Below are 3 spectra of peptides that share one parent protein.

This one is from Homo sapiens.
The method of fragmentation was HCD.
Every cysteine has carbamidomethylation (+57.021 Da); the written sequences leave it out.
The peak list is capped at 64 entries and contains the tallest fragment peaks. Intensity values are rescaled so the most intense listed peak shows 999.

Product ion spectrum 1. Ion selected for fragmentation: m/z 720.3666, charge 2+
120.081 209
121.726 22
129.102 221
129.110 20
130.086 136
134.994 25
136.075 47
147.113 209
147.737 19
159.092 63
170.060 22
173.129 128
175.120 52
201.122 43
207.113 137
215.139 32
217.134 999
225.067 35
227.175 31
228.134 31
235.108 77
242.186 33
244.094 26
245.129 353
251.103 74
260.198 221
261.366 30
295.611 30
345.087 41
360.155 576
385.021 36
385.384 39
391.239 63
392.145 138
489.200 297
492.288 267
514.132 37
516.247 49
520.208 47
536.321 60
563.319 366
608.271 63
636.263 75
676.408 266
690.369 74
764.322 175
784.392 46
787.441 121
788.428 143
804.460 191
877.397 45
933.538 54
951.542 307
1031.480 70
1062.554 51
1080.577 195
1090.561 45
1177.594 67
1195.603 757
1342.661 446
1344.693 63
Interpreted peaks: {"147.113": "y1", "260.198": "y2", "391.239": "y3", "492.288": "y4", "563.319": "y5", "676.408": "y6", "804.460": "y7", "951.542": "y8", "1080.577": "y9", "1195.603": "y10", "1342.661": "y11", "245.129": "b2", "360.155": "b3", "489.200": "b4", "636.263": "b5", "764.322": "b6", "877.397": "b7", "129.102": "y1-18", "130.086": "y1-17", "242.186": "y2-18", "787.441": "y7-17", "933.538": "y8-18", "1062.554": "y9-18", "1177.594": "y10-18", "1031.480": "b9-18", "217.134": "a2", "608.271": "a5", "392.145": "int FDE", "520.208": "int DEFQ", "120.081": "imm(F)"}
Possible peptides:
  PFDEFQIATMLK | 0.99

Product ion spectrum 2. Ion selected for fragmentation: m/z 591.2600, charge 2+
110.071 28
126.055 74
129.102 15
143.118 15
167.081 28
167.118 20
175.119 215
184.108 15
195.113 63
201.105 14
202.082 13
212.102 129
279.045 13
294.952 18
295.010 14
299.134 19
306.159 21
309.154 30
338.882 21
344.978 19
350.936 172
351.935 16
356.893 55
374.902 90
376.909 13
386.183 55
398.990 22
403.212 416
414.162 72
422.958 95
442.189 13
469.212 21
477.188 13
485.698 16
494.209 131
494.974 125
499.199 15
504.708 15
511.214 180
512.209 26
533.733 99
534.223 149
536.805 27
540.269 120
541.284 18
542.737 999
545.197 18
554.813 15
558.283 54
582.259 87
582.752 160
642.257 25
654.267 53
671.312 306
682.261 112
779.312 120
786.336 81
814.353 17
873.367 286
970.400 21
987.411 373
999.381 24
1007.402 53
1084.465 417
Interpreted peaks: {"175.119": "y1", "306.159": "y2", "403.212": "y3", "540.269": "y4", "671.312": "y5", "786.336": "y6", "873.367": "y7", "987.411": "y8", "494.209": "y8(2+)", "1084.465": "y9", "542.737": "y9(2+)", "195.113": "b2", "309.154": "b3", "511.214": "b5", "642.257": "b6", "779.312": "b7", "1007.402": "b9", "386.183": "y3-17", "485.698": "y8-17(2+)", "533.733": "y9-18(2+)", "534.223": "y9-17(2+)", "167.118": "a2", "582.259": "precursor-18(2+)", "582.752": "precursor-17(2+)", "184.108": "int PN-28", "202.082": "int NS", "212.102": "int PN", "299.134": "int PNS", "414.162": "int PNSD", "682.261": "int PNSDMH", "110.071": "imm(H)"}
Possible peptides:
  PPNSDMHPMR | 0.90

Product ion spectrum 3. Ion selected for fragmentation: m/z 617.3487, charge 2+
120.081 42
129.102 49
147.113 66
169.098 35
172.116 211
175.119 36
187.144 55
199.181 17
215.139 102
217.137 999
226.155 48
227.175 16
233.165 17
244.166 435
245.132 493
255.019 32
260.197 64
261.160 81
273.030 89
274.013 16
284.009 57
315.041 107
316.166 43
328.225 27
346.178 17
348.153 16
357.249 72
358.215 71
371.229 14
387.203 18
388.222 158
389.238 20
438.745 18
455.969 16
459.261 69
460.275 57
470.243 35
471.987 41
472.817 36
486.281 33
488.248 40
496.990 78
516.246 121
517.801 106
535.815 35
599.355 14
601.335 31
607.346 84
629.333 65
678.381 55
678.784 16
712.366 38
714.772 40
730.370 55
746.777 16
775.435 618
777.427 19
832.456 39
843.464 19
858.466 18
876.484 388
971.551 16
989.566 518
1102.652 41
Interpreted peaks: {"147.113": "y1", "260.197": "y2", "389.238": "y3", "460.275": "y4", "607.346": "y5", "678.381": "y6", "775.435": "y7", "388.222": "y7(2+)", "876.484": "y8", "438.745": "y8(2+)", "989.566": "y9", "1102.652": "y10", "245.132": "b2", "358.215": "b3", "459.261": "b4", "129.102": "y1-18", "371.229": "y3-18", "858.466": "y8-18", "971.551": "y9-18", "486.281": "y9-18(2+)", "217.137": "a2", "169.098": "int PA", "187.144": "int IT-28", "199.181": "int II-28", "215.139": "int IT", "227.175": "int II", "316.166": "int PAF", "328.225": "int IIT", "348.153": "int FAE", "387.203": "int PAFA", "516.246": "int PAFAE", "629.333": "int PAFAEL", "120.081": "imm(F)"}
Possible peptides:
  MIITPAFAELK | 0.99

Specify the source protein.
Serine/threonine-protein kinase 26 (STK26, Q9P289).

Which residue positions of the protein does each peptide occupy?
PFDEFQIATMLK (115-126), PPNSDMHPMR (217-226), MIITPAFAELK (355-365).

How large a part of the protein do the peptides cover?
That is 33 of 416 residues, so 8%.